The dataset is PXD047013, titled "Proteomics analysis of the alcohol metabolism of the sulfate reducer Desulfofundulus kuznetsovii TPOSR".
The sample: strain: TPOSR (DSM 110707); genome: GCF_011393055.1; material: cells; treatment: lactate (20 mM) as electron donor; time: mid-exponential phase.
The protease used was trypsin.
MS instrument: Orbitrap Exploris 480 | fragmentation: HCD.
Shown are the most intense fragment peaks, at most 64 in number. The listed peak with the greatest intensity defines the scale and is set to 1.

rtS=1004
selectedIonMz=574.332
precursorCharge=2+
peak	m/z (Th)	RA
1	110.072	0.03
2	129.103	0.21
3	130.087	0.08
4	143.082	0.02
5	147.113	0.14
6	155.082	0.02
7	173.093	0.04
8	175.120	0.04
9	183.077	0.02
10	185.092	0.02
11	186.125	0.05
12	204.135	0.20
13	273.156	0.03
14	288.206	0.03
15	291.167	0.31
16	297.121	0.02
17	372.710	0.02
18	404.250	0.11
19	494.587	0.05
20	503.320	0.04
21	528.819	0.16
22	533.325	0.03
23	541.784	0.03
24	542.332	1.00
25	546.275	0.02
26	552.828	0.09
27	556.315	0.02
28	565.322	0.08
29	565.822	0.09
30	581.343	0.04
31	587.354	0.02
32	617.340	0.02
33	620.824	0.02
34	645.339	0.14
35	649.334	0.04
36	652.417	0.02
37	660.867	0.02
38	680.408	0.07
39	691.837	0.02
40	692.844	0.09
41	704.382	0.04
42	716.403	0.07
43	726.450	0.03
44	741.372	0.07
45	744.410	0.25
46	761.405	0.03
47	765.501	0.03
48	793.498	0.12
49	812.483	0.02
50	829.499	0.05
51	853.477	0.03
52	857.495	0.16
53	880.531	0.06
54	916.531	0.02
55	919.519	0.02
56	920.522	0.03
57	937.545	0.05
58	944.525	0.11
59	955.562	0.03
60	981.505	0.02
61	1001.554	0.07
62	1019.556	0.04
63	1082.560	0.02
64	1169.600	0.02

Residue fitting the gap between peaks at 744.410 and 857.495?
Gap 113.085: leucine or isoleucine (L/I), residue mass 113.084.

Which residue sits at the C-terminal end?
Lysine, i.e. K.

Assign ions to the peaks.
147.113 [y1 +K], 204.135 [y2 +G], 291.167 [y3 +S], 404.250 [y4 +L], 503.320 [y5 +V], 546.275 [b4], 645.339 [b5 +V], 744.410 [b6 +V], 372.710 [b6++], 857.495 [b7 +L], 944.525 [b8 +S], 1001.554 [b9 +G], 129.103 [y1-H2O], 130.087 [y1-NH3], 186.125 [y2-H2O], 273.156 [y3-H2O], 581.343 [b5-CH4SO], 680.408 [b6-CH4SO], 793.498 [b7-CH4SO], 880.531 [b8-CH4SO], 937.545 [b9-CH4SO], 829.499 [a7], 916.531 [a8], 542.332 [precursor-CH4SO++], 565.322 [precursor-H2O++], 565.822 [precursor-NH3++]

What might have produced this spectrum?
M[Oxidation]RELVVLSGK
Reliability: 0.99

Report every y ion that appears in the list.
y1, y2, y3, y4 and y5.

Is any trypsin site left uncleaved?
1, on the C-terminal side of R2.